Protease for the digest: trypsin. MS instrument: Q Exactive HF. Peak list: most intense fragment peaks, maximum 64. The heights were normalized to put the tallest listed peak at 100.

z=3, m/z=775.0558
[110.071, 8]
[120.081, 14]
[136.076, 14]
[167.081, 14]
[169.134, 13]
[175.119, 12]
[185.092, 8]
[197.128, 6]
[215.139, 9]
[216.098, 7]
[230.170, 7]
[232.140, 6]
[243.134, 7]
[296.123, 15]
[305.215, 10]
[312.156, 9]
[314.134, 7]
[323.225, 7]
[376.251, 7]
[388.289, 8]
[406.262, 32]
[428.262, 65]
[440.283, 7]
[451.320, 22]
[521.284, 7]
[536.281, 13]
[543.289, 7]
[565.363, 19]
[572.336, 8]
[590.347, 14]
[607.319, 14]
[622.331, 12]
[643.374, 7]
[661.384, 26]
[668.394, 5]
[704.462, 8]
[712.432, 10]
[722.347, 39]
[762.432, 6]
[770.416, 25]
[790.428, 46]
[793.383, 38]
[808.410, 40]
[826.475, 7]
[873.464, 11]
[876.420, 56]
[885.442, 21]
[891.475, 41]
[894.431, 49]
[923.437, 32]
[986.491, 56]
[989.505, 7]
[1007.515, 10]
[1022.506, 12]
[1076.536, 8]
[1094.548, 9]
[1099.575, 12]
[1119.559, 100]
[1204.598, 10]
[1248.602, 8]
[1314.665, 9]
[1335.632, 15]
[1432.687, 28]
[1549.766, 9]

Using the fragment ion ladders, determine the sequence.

The 3+ precursor at m/z 775.0558 corresponds to a neutral mass of 2322.146 Da.

Stepping through the y ions from the C-terminus, beginning from water plus a proton (19.018):
y1 175.119: +156.101 = R
y? 521.284: +346.165 = a stretch of undetermined residues
y? 622.331: +101.047 = T
y? 808.410: +186.079 = W
y? 923.437: +115.027 = D
y? 1022.506: +99.069 = V
y? 1119.559: +97.053 = P
y? 1248.602: +129.043 = E
y? 1335.632: +87.030 = S
y? 1432.687: +97.055 = P
Gap between the last y ion and the whole peptide (MH+): 890.47 = a stretch of undetermined residues

b series | from N-terminus | start H+ (1.007):
b1 406.262: +405.255 = T with the terminal +304.21
b3 590.347: +184.085 = a gap that fits P + S (order open)
b4 661.384: +71.037 = A
b5 790.428: +129.044 = E
b6 891.475: +101.047 = T
b? 1204.598: +313.123 = a stretch of undetermined residues

The steps fix [TMTpro]-T{184.085}AETPSEPVDWT{346.165}R, where a mass stands for residues that they leave open.

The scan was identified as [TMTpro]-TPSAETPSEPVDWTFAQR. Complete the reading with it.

Gap 184.085 -> PS (184.085)
Gap 346.165 -> FAQ (346.164)
The whole peptide comes to 2322.145 Da, against 2322.146 measured.

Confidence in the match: 99%
Explained peaks: 120.081 immonium F, 167.081 int(PS-H2O), 169.134 int(PV-CO), 175.119 y1, 185.092 int(PS), 197.128 int(PV), 296.123 int(PSE-H2O), 305.215 whole tag, 312.156 int(PVD), 314.134 int(PSE), 406.262 b1, 521.284 y4, 572.336 b3-H2O, 590.347 b3, 622.331 y5, 643.374 b4-H2O, 661.384 b4, 762.432 a5, 790.428 b5, 808.410 y6, 873.464 b6-H2O, 891.475 b6, 923.437 y7, 1022.506 y8, 1119.559 y9, 1204.598 b9, 1248.602 y10, 1335.632 y11, 1432.687 y12